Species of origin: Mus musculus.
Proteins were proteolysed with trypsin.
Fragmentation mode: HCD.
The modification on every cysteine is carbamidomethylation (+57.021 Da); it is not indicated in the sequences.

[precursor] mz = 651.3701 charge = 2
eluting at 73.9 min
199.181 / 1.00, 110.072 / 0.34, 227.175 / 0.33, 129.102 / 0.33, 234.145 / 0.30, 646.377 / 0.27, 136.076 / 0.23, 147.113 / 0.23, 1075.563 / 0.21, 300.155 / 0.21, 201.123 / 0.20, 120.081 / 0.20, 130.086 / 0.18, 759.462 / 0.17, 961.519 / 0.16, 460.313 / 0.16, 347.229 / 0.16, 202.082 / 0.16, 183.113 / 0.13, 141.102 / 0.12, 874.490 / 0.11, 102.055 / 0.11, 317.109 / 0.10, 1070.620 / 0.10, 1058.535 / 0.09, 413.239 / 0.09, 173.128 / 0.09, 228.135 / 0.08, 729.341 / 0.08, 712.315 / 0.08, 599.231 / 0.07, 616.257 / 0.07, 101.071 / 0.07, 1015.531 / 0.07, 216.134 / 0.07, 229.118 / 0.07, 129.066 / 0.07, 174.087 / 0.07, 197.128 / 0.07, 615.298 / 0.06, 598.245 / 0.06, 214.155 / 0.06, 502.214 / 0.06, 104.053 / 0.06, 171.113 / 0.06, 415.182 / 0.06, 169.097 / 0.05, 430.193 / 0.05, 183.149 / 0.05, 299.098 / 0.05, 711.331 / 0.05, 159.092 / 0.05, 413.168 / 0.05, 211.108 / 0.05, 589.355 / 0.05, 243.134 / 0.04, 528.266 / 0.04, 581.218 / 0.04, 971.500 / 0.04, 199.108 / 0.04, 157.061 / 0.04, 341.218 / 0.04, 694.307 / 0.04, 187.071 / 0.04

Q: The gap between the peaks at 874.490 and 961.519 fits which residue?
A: Delta = 87.029; match: serine (S) (residue mass 87.032).

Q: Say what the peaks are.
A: 147.113 -> y1 | 234.145 -> y2 | 347.229 -> y3 | 460.313 -> y4 | 589.355 -> y5 | 646.377 -> y6 | 759.462 -> y7 | 874.490 -> y8 | 961.519 -> y9 | 1075.563 -> y10 | 227.175 -> b2 | 341.218 -> b3 | 129.102 -> y1-H2O | 130.086 -> y1-NH3 | 216.134 -> y2-H2O | 1058.535 -> y10-NH3 | 199.181 -> a2 | 171.113 -> internal LG | 173.128 -> internal IS-CO | 174.087 -> internal NS-CO | 183.113 -> internal IS-H2O | 187.071 -> internal GE | 201.123 -> internal IS | 202.082 -> internal NS | 228.135 -> internal LN | 229.118 -> internal DL | 243.134 -> internal EL | 299.098 -> internal NSD-H2O | 300.155 -> internal LGE | 317.109 -> internal NSD | 413.239 -> internal LGEL | 415.182 -> internal DLGE | 430.193 -> internal LNSD | 102.055 -> imm(E)

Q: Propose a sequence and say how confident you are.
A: LLNSDLGELISK
Confidence: very strong

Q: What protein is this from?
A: Focal adhesion kinase 1 (Ptk2, P34152), residues 989 to 1000.

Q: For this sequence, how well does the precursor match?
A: The calculated m/z is 651.3692, so the error is +1.4 ppm.